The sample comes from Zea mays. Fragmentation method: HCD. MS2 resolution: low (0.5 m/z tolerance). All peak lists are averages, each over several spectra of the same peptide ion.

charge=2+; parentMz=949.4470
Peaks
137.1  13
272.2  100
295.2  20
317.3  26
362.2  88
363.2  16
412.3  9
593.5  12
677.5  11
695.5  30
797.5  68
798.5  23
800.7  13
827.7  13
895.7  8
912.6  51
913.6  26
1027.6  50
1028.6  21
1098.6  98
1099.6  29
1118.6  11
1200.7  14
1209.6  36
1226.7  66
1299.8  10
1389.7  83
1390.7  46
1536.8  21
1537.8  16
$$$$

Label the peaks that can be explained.
m/z 272.2: y2
m/z 1098.6: y9
m/z 362.2: b3
m/z 1389.7: y11
m/z 797.5: y6
m/z 1226.7: y10
m/z 912.6: y7
m/z 1027.6: y8
m/z 1390.7: y11 13C
m/z 1209.6: y10-NH3
m/z 695.5: y11²⁺
m/z 1099.6: y9 13C
m/z 913.6: y7 13C
m/z 798.5: y6 13C
m/z 1028.6: y8 13C
m/z 1536.8: y12
m/z 363.2: b3 13C
m/z 1537.8: y12 13C
m/z 895.7: y7-NH3

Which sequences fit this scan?
1) DVFFYQADDQHFIPR, probability 99%

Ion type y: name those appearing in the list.
y2, y6, y7, y8, y9, y10, y11 and y12.

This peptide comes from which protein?
Tubulin gamma-1 chain (TUBG1, Q41807), residues 49 to 63; it is shared, with other genes numbering 2.

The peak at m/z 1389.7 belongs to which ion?
Assignment for m/z 1389.7: y11, i.e. the last 11 residues (YQADDQHFIPR), charge 1+.